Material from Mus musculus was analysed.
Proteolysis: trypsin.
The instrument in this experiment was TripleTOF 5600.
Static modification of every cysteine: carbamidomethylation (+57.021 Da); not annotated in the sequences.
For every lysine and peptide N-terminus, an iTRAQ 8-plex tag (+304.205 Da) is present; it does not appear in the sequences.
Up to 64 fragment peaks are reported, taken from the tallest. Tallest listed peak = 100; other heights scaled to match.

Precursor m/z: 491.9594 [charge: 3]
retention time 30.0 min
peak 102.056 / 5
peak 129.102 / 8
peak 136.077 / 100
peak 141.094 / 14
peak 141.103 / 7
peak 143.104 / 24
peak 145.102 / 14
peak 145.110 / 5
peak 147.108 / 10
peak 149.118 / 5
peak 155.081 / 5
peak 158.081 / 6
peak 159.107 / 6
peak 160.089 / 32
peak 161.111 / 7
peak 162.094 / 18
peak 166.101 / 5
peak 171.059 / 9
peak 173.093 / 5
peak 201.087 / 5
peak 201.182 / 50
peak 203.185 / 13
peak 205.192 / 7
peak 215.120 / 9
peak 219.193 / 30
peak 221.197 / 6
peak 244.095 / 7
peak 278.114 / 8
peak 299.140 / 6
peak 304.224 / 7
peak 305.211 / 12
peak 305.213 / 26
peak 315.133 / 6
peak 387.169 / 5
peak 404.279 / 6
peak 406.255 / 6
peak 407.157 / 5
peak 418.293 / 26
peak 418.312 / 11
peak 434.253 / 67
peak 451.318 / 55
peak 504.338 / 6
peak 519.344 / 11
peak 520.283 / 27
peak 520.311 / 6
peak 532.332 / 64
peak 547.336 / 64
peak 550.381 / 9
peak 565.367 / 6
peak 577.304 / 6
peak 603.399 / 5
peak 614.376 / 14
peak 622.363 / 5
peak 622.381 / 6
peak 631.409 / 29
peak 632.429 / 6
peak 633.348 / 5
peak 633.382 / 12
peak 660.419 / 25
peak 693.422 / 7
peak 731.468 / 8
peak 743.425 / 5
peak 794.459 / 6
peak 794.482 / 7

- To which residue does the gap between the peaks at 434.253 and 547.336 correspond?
  The separation is 113.083, consistent with leucine or isoleucine (L/I) at residue mass 113.084.

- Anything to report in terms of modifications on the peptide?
  No modifications to list.

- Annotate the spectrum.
  451.318 is y1 +K, 614.376 is y2 +Y, 743.425 is y3 +E, 434.253 is b1 +E, 547.336 is b2 +L, 660.419 is b3 +L, 731.468 is b4 +A, 406.255 is a1, 519.344 is a2, 632.429 is a3, 102.056 is imm E, 136.077 is imm Y, 305.211 is whole tag

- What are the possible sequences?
  #1 ELLAEYK | 0.95
#2 ELLEAYK | 0.05